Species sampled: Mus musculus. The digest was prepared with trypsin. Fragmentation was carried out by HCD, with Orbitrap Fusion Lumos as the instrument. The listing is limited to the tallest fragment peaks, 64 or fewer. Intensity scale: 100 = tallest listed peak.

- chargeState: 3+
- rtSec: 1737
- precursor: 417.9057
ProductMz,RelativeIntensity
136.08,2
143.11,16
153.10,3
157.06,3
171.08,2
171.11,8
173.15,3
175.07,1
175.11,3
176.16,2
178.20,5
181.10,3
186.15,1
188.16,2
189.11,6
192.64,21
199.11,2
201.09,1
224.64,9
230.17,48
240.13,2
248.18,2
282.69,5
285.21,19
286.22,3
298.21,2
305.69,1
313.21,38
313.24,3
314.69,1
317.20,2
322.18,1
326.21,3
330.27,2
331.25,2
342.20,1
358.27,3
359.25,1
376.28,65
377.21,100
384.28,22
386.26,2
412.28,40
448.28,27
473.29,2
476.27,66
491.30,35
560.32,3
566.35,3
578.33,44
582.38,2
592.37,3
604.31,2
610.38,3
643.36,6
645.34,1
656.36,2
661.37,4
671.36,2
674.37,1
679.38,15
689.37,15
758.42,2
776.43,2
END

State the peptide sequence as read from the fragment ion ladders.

The precursor sits at m/z 417.9057 with charge 3+, so the neutral mass is 1250.695 Da.

y series | from C-terminus | start H2O + H+ (19.018):
y1 376.28: +357.26 = K(+229.16)
y2 491.30: +115.02 = D
y3 578.33: +87.03 = S
y4 679.38: +101.05 = T
y5 776.43: +97.05 = P
Spacing between the final y ion and MH+: 475.27 = possibly M(+15.99) + V, after taking off the terminal +229.16

b series, N-terminal residue first, counted from a proton (1.007):
b1 377.21: +376.20 = M(+15.99) with the terminal +229.16
b2 476.27: +99.06 = V
b4 674.37: +198.10 = possibly P + T
Taking water and the last b ion from MH+ leaves 559.32 = a gap of unknown composition

The spectrum is assigned to (tmt)-M(ox)VPTSDK(tmt), calculated mass 1250.695 Da.

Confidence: firm, 99%
Explained peaks: internal PT-CO = 171.11; internal PT-H2O = 181.10; internal PT = 199.11; intact tag = 230.17; y1-H2O = 358.27; y1-NH3 = 359.25; y1 = 376.28; b1 = 377.21; b2-CH4SO = 412.28; a2 = 448.28; y2-H2O = 473.29; b2 = 476.27; y2 = 491.30; y3-H2O = 560.32; y3 = 578.33; b4-CH4SO = 610.38; b4-H2O = 656.36; y4-H2O = 661.37; b4 = 674.37; y4 = 679.38; y5-H2O = 758.42; y5 = 776.43